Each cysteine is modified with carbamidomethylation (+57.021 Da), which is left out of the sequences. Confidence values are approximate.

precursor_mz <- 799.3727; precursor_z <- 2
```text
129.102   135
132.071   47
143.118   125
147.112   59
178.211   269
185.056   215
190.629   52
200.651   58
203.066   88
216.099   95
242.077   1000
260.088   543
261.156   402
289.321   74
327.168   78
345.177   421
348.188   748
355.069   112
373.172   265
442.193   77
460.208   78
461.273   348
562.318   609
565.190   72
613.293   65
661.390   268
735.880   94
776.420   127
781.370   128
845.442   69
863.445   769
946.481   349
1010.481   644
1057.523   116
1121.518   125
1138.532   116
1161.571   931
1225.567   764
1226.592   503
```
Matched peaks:
147.11: y1
261.16: y2
348.19: y3
461.27: y4
562.32: y5
661.39: y6
776.42: y7
863.45: y8
1010.48: y9
1138.53: y10
1225.57: y11
613.29: y11²⁺
203.07: b2
260.09: b3
373.17: b4
460.21: b5
129.10: y1-H2O
845.44: y8-H2O
946.48: y9-CH4SO
1121.52: y10-NH3
1161.57: y11-CH4SO
185.06: b2-H2O
242.08: b3-H2O
442.19: b5-H2O
345.18: a4
216.10: int(SQ)
Putative IDs:
  DSGISQM(ox)SDVTLSNK (confidence 0.99)
Mods: oxidation on M7
Calculated mass: 1596.7301 Da
Precursor error: +0.5 ppm
Intensity explained: 84%
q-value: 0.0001
Precursor neutral mass: 1596.731 Da
Order taken from the database: D1-S2

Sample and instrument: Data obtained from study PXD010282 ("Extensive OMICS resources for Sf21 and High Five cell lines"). Species in the dataset: Spodoptera frugiperda and Trichoplusia ni. Sample details: strain: High Five; material: cells; extract: tryptic peptides, high pH reversed-phase prefractionated; method: MaxQuant Andromeda peak list, HCD FTMS. Protease: trypsin. Peaks come from MaxQuant's processed lists, in which most multiply charged fragments are given as 1+.